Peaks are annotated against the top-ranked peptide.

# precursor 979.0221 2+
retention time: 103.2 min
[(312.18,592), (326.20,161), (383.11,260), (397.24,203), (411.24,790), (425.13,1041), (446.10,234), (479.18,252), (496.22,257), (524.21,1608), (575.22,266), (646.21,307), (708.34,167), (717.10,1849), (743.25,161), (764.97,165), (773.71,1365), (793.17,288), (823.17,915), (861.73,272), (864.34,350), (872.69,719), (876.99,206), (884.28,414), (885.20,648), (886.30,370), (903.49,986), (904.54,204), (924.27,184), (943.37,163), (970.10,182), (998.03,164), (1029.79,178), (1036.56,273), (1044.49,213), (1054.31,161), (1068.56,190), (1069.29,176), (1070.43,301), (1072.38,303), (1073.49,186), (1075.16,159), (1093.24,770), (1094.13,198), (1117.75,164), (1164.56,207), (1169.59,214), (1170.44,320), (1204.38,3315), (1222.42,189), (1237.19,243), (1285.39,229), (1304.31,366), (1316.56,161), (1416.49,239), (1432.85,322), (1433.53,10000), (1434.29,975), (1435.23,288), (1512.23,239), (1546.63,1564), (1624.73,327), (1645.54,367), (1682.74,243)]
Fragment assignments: 446.10: y4, 575.22: y5, 646.21: y6, 793.17: y7, 1433.53: y13, 717.10: y13^2+, 1546.63: y14, 773.71: y14^2+, 823.17: y15^2+, 312.18: b3, 411.24: b4, 524.21: b5, 864.34: b8, 1164.56: b11, 1624.73: b15, 1204.38: y11-H2O, 1416.49: y13-NH3, 903.49: b9-H2O, 383.11: a4, 496.22: a5, 904.54: b9-H2O 13C
Peptide: VLVVLPNEGNEFAELSAR
How sure: confident
Other possibilities: n/a
Modified residues: none; Chemical formula: C87H141N23O28; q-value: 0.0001; Order taken from the database: V1-V3, P6-E8, G9-E11, S16-R18

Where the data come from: Peptides were produced with trypsin as the protease. MS2 spectra: CID, acquired on Orbitrap Fusion Lumos. Expect fragment mass errors of up to 0.5 m/z.